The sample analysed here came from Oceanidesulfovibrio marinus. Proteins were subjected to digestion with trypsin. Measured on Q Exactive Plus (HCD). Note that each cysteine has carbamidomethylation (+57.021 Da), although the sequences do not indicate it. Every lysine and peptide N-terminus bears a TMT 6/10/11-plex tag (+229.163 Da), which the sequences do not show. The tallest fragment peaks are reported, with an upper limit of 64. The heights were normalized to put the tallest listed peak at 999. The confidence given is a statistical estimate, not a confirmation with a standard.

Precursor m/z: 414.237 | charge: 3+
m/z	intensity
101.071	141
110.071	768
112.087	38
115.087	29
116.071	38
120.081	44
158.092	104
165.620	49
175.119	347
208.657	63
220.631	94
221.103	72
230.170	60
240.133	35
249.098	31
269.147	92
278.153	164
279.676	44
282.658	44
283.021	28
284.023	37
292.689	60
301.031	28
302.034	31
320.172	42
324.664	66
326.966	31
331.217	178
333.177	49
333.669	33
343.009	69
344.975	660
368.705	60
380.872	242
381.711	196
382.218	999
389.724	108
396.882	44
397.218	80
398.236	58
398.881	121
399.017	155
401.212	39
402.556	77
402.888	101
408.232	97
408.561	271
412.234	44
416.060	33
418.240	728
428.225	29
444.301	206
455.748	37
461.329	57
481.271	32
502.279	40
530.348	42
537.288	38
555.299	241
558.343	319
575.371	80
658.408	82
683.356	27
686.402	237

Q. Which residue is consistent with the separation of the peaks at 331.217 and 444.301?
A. Difference 113.084, in line with leucine or isoleucine (L/I) (residue mass 113.084).

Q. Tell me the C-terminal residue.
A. R, that is, arginine.

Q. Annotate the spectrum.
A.
| m/z | ion |
|---|---|
| 175.119 | y1 +R |
| 418.240 | y4 +SGV |
| 555.299 | y5 +H |
| 278.153 | y5++ |
| 683.356 | y6 +Q |
| 331.217 | b1 +T |
| 444.301 | b2 +L |
| 558.343 | b3 +N |
| 686.402 | b4 +Q |
| 412.234 | b5++ +H |
| 455.748 | b6++ +S |
| 158.092 | y1-NH3 |
| 401.212 | y4-NH3 |
| 537.288 | y5-H2O |
| 269.147 | y5-H2O++ |
| 333.177 | y6-H2O++ |
| 333.669 | y6-NH3++ |
| 530.348 | a3 |
| 658.408 | a4 |
| 408.232 | p-H2O+++ |
| 408.561 | p-NH3+++ |
| 101.071 | immonium Q |
| 110.071 | immonium H |
| 112.087 | immonium R-NH3 |
| 230.170 | tag ion |

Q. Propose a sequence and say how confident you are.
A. {"TLNQHSGVR": "confident"}

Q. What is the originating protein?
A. histidine kinase (E8L03_10575, A0ABX6NHY2), residues 176 to 184 (shared; other genes: 1).

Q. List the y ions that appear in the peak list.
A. y1, y4, y5 and y6.